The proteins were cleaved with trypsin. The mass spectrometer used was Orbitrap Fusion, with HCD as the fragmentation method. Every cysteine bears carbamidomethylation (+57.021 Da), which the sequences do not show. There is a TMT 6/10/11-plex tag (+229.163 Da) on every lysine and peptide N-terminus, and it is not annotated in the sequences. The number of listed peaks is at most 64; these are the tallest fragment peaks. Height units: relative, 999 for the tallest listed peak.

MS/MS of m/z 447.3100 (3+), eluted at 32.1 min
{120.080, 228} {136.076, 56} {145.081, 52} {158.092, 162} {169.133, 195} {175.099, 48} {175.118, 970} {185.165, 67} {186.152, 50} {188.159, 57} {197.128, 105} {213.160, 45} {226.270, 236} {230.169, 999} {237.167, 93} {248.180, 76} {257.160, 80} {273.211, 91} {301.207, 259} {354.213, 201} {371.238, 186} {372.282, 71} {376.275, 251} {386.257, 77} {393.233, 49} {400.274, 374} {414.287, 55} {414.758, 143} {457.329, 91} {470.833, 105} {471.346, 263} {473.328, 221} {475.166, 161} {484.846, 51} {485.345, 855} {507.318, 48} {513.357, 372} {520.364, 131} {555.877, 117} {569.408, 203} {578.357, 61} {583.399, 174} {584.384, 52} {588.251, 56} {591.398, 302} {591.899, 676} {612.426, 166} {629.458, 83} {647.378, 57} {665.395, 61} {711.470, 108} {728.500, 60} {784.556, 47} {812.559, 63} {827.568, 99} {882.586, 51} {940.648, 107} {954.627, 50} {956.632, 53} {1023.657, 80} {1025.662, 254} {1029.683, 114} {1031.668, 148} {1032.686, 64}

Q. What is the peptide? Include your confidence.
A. {"AVIVKPVR": "confident"}

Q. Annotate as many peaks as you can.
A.
175.12  y1
371.24  y3
728.50  y4
827.57  y5
414.29  y5^2
940.65  y6
470.83  y6^2
520.36  y7^2
301.21  b1
400.27  b2
513.36  b3
612.43  b4
485.35  b5^2
583.40  b7^2
158.09  y1-NH3
257.16  y2-NH3
354.21  y3-NH3
711.47  y4-NH3
273.21  a1
372.28  a2
169.13  internal PV-CO
185.17  internal VI-CO
197.13  internal PV
213.16  internal VI
457.33  internal VK
230.17  whole tag